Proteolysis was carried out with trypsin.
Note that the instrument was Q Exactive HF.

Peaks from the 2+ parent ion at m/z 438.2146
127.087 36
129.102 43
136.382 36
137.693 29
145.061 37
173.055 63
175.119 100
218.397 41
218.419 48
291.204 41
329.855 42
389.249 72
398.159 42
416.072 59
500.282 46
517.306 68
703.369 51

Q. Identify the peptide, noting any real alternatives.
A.
1) DGGEQTLR, probability 98%

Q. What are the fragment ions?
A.
ion	m/z
y1	175.119
y3	389.249
y4	517.306
y6	703.369
b2	173.055
y4-NH3	500.282
a2	145.061

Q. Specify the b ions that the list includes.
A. b2.